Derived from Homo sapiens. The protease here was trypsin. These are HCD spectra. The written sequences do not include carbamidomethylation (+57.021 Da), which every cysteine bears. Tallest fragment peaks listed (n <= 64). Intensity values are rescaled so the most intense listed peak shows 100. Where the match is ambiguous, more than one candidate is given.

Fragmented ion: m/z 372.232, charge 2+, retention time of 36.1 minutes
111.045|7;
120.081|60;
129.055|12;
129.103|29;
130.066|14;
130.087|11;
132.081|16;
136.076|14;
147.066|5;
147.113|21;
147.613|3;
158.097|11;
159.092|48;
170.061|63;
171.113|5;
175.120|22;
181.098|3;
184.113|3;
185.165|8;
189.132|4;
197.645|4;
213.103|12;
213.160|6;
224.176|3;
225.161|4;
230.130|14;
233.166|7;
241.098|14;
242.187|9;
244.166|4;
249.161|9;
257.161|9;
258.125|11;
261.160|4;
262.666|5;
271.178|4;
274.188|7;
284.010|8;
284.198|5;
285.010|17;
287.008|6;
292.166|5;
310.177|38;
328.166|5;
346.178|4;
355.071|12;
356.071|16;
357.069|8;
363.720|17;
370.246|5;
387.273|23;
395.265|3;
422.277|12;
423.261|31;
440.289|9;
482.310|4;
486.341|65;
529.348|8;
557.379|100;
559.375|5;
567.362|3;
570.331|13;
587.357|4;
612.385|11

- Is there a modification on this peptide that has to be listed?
  Modifications to report: none.

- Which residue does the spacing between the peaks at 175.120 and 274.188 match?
  The residue mass of valine (V) is 99.068, which matches the gap of 99.068.

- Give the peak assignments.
  159.092 = W immonium; 175.120 = y1; 230.130 = a2; 257.161 = y2-NH3; 258.125 = b2; 274.188 = y2; 284.198 = int(AVL); 363.720 = precursor-NH3 2+; 370.246 = y3-NH3; 387.273 = y3; 486.341 = y4; 557.379 = y5

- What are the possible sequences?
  {"WAVLVR": "secure, 99%"}

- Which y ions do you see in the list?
  y1, y2, y3, y4 and y5.

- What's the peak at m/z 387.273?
  m/z 387.273 is identified as y3, representing the last 3 residues (LVR), charge 1+.

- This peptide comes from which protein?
  Sharpin (SHARPIN, Q9H0F6), residues 112 to 117.

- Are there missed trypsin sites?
  No.